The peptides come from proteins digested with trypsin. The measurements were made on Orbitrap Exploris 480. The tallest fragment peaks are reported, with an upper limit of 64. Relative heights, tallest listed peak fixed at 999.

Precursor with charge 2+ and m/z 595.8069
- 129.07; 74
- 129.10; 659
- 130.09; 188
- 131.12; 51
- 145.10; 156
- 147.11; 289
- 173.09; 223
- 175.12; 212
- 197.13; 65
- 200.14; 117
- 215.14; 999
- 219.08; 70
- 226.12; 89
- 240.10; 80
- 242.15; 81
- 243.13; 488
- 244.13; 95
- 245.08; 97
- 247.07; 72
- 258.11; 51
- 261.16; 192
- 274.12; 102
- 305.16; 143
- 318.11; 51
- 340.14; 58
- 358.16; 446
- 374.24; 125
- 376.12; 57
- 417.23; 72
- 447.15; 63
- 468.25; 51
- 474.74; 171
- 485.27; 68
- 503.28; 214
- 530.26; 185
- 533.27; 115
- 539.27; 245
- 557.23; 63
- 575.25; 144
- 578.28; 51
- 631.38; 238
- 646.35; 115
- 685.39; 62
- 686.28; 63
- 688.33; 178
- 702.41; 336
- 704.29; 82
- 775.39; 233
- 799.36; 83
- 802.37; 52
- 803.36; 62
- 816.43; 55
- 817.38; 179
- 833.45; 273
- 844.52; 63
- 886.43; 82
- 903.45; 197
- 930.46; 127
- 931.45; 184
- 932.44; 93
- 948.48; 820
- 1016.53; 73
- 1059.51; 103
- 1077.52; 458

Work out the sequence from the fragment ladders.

With a charge of 2+, the precursor at m/z 595.8069 amounts to 1189.599 Da as a neutral molecule.

Take water plus a proton (19.018) as the start and read the y series from the C-terminus:
y1 147.11: +128.09 = K
y2 261.16: +114.05 = N
y3 374.24: +113.08 = L/I
y4 503.28: +129.04 = E
y5 631.38: +128.10 = K
y6 702.41: +71.03 = A
y7 833.45: +131.04 = M
y8 948.48: +115.03 = D
y9 1077.52: +129.04 = E
What is left from the last y ion to MH+: 113.09 = L/I

b ladder, read from the N-terminal end, beginning with a proton (1.007):
b2 243.13: +242.12 = a gap consistent with E + L/I, or K + N
b3 358.16: +115.03 = D
b? 688.33: +330.17 = a stretch of undetermined residues
b? 817.38: +129.05 = E
b? 930.46: +113.08 = L/I
Remainder from the last b ion to MH+ minus water: 242.14 = a gap consistent with E + L/I, or K + N

The matched peptide reads IEDMAKELNK and has a calculated mass of 1189.601 Da. The ladders do not distinguish L from I.

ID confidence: 0.99
Peak identities: y(1)-H2O (129.10), y(1)-NH3 (130.09), y(1) (147.11), int(AK) (200.14), a(2) (215.14), int(DM-CO) (219.08), b(2) (243.13), int(ED) (245.08), int(DM) (247.07), y(2) (261.16), int(DMA) (318.11), b(3) (358.16), y(3) (374.24), int(EDM) (376.12), y(7)++ (417.23), int(EDMA) (447.15), y(8)++ (474.74), y(4)-H2O (485.27), y(4) (503.28), y(9)-H2O++ (530.26), y(9)++ (539.27), y(5) (631.38), y(6)-NH3 (685.39), b(6) (688.33), y(6) (702.41), b(7)-H2O (799.36), y(7)-NH3 (816.43), b(7) (817.38), y(7) (833.45), b(8) (930.46), y(8)-NH3 (931.45), y(8) (948.48), y(9)-H2O (1059.51), y(9) (1077.52)